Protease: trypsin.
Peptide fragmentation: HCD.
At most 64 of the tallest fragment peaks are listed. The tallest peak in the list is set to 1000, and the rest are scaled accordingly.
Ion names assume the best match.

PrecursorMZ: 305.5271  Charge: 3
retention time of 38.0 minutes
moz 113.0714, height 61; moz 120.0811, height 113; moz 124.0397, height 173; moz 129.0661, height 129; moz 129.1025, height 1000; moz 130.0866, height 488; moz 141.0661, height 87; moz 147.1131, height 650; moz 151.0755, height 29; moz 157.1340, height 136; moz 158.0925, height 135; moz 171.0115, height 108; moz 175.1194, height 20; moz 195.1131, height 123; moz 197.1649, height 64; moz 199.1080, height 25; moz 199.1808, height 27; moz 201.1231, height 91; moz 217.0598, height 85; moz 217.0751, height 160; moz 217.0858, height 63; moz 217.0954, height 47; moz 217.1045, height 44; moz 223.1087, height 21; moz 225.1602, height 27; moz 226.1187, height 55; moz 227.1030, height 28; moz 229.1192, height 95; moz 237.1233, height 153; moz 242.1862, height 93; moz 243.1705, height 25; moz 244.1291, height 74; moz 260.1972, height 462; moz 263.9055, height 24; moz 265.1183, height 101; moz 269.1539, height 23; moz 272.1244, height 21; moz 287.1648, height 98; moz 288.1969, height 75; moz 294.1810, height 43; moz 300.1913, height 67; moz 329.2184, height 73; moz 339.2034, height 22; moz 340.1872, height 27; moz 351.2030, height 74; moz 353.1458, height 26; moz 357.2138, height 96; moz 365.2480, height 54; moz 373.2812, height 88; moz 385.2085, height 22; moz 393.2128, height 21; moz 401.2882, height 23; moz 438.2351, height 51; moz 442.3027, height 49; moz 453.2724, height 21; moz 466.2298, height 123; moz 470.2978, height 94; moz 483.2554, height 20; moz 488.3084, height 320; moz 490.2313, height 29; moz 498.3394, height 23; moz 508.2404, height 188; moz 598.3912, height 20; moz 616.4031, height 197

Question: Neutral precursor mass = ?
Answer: First m/z − 1.00728, then × 3: 913.559 Da.

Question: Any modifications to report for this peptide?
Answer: No, nothing to report.

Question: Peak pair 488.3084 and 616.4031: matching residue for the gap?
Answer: Peak-to-peak difference 128.0947; matches lysine (K), residue mass 128.0950.

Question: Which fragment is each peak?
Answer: 147.11 [y_1 +K], 260.20 [y_2 +L], 373.28 [y_3 +L], 488.31 [y_4 +D], 616.40 [y_5 +K], 365.25 [y_6^2 +L], 129.10 [y_1-H2O], 130.09 [y_1-NH3], 242.19 [y_2-H2O], 243.17 [y_2-NH3], 470.30 [y_4-H2O], 598.39 [y_5-H2O], 300.19 [y_5-NH3^2], 158.09 [a_2], 357.21 [internal LKD]

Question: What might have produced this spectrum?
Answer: NALKDLLK
Confidence in the match: very strong

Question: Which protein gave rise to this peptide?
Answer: DNA-binding protein SATB1 (SATB1, Q01826, Homo sapiens), residues 191 to 198 (not unique: other genes encoding it, 1).

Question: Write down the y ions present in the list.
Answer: y1, y2, y3, y4, y5 and y6.

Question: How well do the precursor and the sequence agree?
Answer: Expected m/z 305.5272; deviation -0.2 ppm.